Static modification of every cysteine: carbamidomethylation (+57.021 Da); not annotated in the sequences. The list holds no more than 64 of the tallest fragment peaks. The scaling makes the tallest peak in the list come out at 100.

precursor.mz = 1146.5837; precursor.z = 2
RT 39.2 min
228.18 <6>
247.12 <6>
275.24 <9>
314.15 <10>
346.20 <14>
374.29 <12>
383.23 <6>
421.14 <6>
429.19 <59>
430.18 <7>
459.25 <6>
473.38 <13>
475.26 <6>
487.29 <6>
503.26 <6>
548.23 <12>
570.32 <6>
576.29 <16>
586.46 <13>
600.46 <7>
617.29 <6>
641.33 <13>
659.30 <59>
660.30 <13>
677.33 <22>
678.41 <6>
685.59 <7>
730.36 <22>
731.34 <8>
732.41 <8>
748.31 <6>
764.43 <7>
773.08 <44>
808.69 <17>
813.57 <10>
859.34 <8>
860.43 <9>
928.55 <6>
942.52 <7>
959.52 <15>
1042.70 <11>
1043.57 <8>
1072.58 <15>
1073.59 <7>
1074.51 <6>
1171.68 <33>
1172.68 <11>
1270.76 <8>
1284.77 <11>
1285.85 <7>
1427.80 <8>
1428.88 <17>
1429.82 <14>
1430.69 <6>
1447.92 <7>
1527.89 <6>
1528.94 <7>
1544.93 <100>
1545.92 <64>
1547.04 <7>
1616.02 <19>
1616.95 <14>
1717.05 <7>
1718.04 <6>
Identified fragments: 275.24 is y2 +KK, 374.29 is y3 +V, 473.38 is y4 +V, 586.46 is y5 +I, 685.59 is y6 +V, 813.57 is y7 +Q, 928.55 is y8 +D, 1042.70 is y9 +N, 1171.68 is y10 +E, 1284.77 is y11 +L, 1447.92 is y12 +Y, 1544.93 is y13 +P, 773.08 is y13++, 1616.02 is y14 +A, 808.69 is y14++, 1717.05 is y15 +T, 859.34 is y15++, 314.15 is b3 +[-17.0265]-QAM, 429.19 is b4 +D, 576.29 is b5 +F, 677.33 is b6 +T, 748.31 is b7 +A, 1527.89 is y13-NH3, 659.30 is b6-H2O, 730.36 is b7-H2O, 548.23 is a5, 430.18 is b4 iso1, 678.41 is b6 iso1, 1043.57 is y9 iso1, 1172.68 is y10 iso1, 1285.85 is y11 iso1, 1528.94 is y13-NH3 iso1, 1545.92 is y13 iso1, 1616.95 is y14 iso1, 1718.04 is y15 iso1
Call: [-17.0265]-QAMDFTAPYLENDQVIVVKK 99%
Mods: cyclisation to pyroglutamate on the N-terminus; Monoisotopic mass: 2291.1508 Da; Mass error: +0.9 ppm; Bond coverage: 16 of 19; Stretches of unproven order: Q1-M3

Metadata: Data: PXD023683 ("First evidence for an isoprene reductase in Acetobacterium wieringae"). The enzyme used for digestion was trypsin. Fragmentation: HCD; instrument: Orbitrap Fusion Lumos. Expect fragment mass errors of up to 0.5 m/z.